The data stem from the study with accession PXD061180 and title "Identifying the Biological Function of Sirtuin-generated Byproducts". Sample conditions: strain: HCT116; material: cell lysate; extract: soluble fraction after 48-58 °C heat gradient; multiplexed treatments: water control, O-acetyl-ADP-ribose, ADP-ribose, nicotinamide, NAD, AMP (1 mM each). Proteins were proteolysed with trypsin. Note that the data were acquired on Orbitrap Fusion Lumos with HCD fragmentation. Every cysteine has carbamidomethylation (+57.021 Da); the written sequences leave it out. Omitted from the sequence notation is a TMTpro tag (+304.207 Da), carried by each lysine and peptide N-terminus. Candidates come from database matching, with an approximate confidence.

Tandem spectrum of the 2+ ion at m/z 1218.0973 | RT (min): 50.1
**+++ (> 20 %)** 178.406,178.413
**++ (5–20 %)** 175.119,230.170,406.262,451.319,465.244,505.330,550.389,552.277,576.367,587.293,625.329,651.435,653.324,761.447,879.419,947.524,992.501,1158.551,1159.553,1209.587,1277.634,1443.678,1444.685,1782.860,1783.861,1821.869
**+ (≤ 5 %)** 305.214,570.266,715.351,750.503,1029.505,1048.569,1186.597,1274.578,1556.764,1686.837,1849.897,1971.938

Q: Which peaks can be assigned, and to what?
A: y1 +R at 175.119, y4 +PWE at 587.293, y5 +Q at 715.351, y8 +QSV at 1029.505, y9 +E at 1158.551, y12 +GLD at 1443.678, y13 +L at 1556.764, y15 +PE at 1782.860, b1 +C at 465.244, b2 +S at 552.277, b3 +T at 653.324, b5 +PE at 879.419, b6 +L at 992.501, b9 +GLD at 1277.634, y4-NH3 at 570.266, a3 at 625.329, parent-NH3++ at 1209.587, tag ion at 305.214, y9 isotope at 1159.553, y12 isotope at 1444.685

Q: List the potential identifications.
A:
1. CSTPELGLDEQSVQPWER - 0.99

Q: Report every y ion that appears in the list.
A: y1, y4, y5, y8, y9, y12, y13 and y15.

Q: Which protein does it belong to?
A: KAT8 regulatory NSL complex subunit 1 (KANSL1, Q7Z3B3), residues 1020 to 1037.

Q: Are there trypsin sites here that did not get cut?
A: No.

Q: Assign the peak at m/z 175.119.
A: m/z 175.119 is y1: the last residue (R), charge 1+.